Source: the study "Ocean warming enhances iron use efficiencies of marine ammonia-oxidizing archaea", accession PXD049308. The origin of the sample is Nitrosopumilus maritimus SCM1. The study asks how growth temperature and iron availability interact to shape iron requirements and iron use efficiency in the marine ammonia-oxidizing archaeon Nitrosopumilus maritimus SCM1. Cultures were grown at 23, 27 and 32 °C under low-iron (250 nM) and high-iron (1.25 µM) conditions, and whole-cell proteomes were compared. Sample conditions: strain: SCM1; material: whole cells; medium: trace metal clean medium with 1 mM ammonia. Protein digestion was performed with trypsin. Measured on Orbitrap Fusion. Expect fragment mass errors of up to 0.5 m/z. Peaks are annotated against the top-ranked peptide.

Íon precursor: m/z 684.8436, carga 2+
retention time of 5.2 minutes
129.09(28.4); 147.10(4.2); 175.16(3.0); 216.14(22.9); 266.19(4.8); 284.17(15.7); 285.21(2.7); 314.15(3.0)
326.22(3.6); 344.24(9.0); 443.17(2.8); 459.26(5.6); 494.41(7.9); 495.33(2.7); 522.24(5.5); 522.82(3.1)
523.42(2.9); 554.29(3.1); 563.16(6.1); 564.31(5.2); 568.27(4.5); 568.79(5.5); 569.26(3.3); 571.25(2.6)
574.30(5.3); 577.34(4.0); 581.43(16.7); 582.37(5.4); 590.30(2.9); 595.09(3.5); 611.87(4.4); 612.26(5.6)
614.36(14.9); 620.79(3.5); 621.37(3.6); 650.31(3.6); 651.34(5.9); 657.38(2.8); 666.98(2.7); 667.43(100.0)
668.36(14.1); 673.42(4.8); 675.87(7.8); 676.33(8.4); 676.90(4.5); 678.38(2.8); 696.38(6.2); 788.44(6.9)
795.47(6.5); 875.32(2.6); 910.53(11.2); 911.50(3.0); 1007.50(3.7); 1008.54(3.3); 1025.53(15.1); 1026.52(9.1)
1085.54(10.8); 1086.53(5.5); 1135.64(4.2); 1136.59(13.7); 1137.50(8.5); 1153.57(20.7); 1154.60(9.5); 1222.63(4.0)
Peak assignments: 129.09 -> y1-H2O; 216.14 -> b2; 1153.57 -> y10; 581.43 -> y5; 284.17 -> y2; 1025.53 -> y9; 1136.59 -> y10-NH3; 910.53 -> y8; 1085.54 -> b10; 1154.60 -> y10+i; 1026.52 -> y9+i; 344.24 -> b3; 1137.50 -> y10-NH3+i; 494.41 -> y4; 675.87 -> parent-H2O^2; 788.44 -> b7; 795.47 -> y7; 696.38 -> y6; 459.26 -> b4; 1086.53 -> b10+i; 582.37 -> y5+i; 574.30 -> b5; 673.42 -> b6; 266.19 -> y2-H2O; 147.10 -> y1; 1135.64 -> y10-H2O; 577.34 -> y10^2; 1222.63 -> b11; 1007.50 -> y9-H2O; 326.22 -> b3-H2O; 911.50 -> y8+i; 678.38 -> y6-H2O; 495.33 -> y4+i; 875.32 -> b8
Peptide: SKQDDVDSPIHK, probability 0.99
Elemental formula: C57H93N17O22
Mass error: +3.3 ppm
Matched intensity: 55%
Bonds covered: 9 of 11
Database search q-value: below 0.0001
From protein: Cyclase family protein (Nmar_0142, A9A1S1)
Protein positions: 155-166
Observed mass: 1367.673 Da
Order not fixed by the main ion series: S1-K2, P9-I10